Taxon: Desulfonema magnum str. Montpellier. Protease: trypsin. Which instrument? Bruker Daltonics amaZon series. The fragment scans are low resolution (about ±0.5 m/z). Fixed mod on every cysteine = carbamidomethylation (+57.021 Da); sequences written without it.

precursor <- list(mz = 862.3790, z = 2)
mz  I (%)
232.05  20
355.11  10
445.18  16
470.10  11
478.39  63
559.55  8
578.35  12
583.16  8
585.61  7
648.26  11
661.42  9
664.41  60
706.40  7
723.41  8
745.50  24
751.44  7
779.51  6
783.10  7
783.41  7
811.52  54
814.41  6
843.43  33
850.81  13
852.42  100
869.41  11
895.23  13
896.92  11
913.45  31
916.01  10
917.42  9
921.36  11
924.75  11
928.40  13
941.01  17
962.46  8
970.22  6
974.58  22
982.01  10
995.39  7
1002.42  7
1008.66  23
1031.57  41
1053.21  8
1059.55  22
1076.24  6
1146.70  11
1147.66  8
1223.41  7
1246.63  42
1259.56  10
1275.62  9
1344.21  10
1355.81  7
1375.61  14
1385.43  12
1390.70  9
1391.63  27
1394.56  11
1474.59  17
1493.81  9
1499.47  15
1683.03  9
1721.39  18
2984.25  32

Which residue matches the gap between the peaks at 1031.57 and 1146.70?
The interval measures 115.13 and matches aspartate (D), residue mass 115.03.

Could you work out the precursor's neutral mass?
1722.743 Da. Working: subtract the proton mass 1.00728 from the m/z, then multiply by 2.

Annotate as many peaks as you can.
232.05 is y2, 478.39 is y4, 578.35 is b5, 664.41 is y5, 745.50 is y12²⁺, 811.52 is y6, 913.45 is b8, 974.58 is y7, 1031.57 is y8, 1146.70 is y9, 1147.66 is y9+i, 1246.63 is b10, 1275.62 is y10, 1375.61 is b11-H2O, 1390.70 is y11, 1474.59 is b12-H2O

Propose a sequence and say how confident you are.
AYVDEDGYFWFVGR (high)

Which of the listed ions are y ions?
y2, y4, y5, y6, y7, y8, y9, y10, y11 and y12.